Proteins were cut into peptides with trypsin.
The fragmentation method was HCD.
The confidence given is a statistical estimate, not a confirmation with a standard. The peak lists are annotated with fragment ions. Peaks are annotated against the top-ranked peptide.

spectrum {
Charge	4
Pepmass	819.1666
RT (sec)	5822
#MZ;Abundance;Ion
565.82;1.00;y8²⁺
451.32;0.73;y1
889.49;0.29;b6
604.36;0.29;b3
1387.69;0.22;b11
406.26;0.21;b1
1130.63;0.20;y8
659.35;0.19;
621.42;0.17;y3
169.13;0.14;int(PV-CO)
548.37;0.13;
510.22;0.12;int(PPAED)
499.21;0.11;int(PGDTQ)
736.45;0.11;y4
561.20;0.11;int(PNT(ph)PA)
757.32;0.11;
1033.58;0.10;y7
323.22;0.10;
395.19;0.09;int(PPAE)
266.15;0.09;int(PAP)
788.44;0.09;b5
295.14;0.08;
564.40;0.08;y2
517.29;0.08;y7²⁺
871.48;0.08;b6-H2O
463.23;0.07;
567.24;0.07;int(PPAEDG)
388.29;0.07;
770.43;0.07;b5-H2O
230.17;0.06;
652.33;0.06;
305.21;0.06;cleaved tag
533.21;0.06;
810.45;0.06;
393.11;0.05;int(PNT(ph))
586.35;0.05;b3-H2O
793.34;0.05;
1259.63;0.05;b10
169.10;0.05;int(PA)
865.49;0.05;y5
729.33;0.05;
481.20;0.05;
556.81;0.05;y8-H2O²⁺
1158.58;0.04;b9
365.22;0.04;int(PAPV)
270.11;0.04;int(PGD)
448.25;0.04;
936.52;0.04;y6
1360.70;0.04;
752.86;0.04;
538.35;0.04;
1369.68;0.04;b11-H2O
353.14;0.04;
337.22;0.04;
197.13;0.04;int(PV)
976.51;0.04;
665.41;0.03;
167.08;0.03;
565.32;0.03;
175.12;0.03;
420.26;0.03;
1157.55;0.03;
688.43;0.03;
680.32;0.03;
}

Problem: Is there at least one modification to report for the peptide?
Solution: Yes, report a TMTpro tag on the N-terminus, phosphorylation on T14 and a TMTpro tag on K26.

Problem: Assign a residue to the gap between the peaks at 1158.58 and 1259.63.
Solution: The peaks are 101.05 apart, matching threonine (T) with residue mass 101.05.

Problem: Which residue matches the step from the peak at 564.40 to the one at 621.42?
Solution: The residue matching the gap of 57.02 is glycine (G), residue mass 57.02.

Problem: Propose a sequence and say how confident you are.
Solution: {"(tmtpro)-TPTPSTPGDTQPNT(ph)PAPVPPAEDGIK(tmtpro)": 0.99}

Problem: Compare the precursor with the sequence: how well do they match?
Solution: Error in ppm: -2.7 (calculated m/z 819.1689).

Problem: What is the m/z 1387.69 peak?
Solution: mz=1387.69; ion=b11; description=the first 11 residues (TPTPSTPGDTQ), charge 1+

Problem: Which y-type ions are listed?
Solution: y1, y2, y3, y4, y5, y6, y7 and y8.

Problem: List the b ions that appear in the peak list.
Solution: b1, b3, b5, b6, b9, b10 and b11.